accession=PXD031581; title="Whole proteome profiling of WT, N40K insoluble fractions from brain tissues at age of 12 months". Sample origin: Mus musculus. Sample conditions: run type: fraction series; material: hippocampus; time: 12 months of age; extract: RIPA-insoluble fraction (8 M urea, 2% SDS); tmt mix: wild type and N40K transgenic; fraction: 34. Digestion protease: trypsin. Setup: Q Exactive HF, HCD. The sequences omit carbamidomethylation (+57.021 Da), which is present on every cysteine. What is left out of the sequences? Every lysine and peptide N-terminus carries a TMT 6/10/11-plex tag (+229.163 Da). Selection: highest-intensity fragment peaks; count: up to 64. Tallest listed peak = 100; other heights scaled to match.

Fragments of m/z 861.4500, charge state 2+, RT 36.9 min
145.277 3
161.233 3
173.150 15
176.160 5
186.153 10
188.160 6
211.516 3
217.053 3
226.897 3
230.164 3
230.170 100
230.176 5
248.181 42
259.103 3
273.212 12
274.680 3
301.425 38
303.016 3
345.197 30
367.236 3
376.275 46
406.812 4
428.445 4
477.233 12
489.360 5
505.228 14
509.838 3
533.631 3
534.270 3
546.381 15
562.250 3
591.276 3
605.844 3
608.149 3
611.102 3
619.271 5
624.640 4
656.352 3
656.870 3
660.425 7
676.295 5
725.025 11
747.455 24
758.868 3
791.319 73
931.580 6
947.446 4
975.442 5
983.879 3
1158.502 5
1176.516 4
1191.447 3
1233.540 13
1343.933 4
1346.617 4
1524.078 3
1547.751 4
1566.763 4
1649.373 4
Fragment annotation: 230.170: whole tag | 791.319: b6 | 376.275: y1 | 345.197: b1 | 747.455: y5 | 546.381: y3 | 505.228: b2 | 1233.540: b11 | 477.233: a2 | 660.425: y4 | 931.580: y7 | 975.442: b8 | 619.271: b4 | 1158.502: b10-H2O | 676.295: b5 | 489.360: y2 | 947.446: a8 | 1176.516: b10 | 1346.617: b12 | 591.276: a4 | 562.250: b3 | 259.103: internal SNG
Peptide call: DCGGGDALSNGIK (firm)
PTMs: only the fixed ones; Calculated mass: 1720.8820 Da; Explained intensity: 63%; From protein: Oxysterol-binding protein-related protein 1 (Osbpl1a, Q91XL9); Protein's organism: Mus musculus; Precursor neutral mass: 1720.885 Da